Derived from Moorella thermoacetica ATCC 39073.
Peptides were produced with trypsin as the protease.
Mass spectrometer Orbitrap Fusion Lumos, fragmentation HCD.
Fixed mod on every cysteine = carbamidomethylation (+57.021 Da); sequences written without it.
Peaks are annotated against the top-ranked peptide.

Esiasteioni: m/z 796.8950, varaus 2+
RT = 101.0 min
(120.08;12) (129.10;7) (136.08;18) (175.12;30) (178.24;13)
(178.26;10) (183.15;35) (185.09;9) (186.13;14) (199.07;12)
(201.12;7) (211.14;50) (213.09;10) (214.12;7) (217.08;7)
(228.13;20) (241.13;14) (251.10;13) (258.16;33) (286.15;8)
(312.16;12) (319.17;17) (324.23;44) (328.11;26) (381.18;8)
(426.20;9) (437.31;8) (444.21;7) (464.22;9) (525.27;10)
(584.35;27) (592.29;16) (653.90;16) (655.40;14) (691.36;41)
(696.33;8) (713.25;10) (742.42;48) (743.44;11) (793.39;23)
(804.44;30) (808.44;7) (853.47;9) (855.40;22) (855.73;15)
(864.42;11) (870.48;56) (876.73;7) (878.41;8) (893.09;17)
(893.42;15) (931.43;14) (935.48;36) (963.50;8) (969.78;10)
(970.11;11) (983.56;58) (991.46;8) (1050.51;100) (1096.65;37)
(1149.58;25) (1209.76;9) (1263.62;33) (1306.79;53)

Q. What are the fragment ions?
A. y(1) +R at 175.12, y(4) +SAM at 464.22, y(5) +Q at 592.29, y(6) +V at 691.36, y(7) +I at 804.44, y(8) +M at 935.48, y(9) +D at 1050.51, y(10) +V at 1149.58, y(11) +N at 1263.62, b(2) +ES at 217.08, b(4) +IN at 444.21, b(2)-H2O at 199.07, b(3)-H2O at 312.16, b(4)-H2O at 426.20, b(5)-H2O at 525.27

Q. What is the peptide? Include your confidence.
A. ESINVDMIVQSAMR (near certain)
Likely also present: WVPLLLQSAPQLAR, 2+, precursor 796.47. Ions: b(2) at 286.15, y(5) at 584.35, y(7) at 742.42, y(8) at 870.48, y(9) at 983.56, y(10) at 1096.65, y(12) at 1306.79